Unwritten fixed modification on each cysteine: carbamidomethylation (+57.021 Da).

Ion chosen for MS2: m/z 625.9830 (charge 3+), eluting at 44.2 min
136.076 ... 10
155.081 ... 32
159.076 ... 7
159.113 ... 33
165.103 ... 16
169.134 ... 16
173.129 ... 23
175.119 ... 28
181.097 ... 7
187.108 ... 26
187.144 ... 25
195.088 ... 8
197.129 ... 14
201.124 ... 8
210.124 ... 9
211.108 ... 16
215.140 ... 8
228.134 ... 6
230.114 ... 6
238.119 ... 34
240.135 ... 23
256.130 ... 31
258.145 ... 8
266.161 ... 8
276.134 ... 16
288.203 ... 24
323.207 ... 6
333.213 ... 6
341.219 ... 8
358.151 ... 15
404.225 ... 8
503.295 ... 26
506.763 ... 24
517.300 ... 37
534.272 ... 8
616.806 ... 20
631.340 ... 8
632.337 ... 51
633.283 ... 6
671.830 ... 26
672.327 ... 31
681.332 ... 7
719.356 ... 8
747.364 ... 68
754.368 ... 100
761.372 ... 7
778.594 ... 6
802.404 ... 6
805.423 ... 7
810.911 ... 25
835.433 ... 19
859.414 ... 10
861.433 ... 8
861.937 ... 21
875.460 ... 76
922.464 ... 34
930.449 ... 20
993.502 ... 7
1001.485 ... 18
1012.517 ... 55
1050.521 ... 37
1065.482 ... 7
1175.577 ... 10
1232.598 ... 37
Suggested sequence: GPTIFQGYHKDEVQTR - 0.99
PTMs: none
Error: -0.2 ppm
Share of listed intensity explained: 63%
Bonds covered: 12 of 15
Source protein: Long-chain-fatty-acid--CoA ligase (KK1_007740, A0A151U6Y4)
Residues: 505-520
Protein's organism: Cajanus cajan
Identified fragments: 175.119 (y1), 404.225 (y3), 503.295 (y4), 632.337 (y5), 747.364 (y6), 875.460 (y7), 1012.517 (y8), 506.763 (y8^2), 1175.577 (y9), 1232.598 (y10), 616.806 (y10^2), 754.368 (y12^2), 810.911 (y13^2), 861.433 (y14^2), 155.081 (b2), 256.130 (b3), 1001.485 (b9), 671.830 (y11-H2O^2), 672.327 (y11-NH3^2), 802.404 (y13-NH3^2), 238.119 (b3-H2O), 228.134 (a3), 187.144 (TI-CO internal), 197.129 (TI-H2O internal), 215.140 (TI internal), 230.114 (QT internal), 266.161 (HK internal), 276.134 (FQ internal), 358.151 (GYH internal), 136.076 (imm Y)

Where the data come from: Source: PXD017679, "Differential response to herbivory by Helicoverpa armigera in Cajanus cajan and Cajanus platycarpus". The biological material was derived from Cajanus cajan. Experimental condition: material: leaf. Enzymatic digestion was performed using trypsin. Source instrument: Q Exactive HF.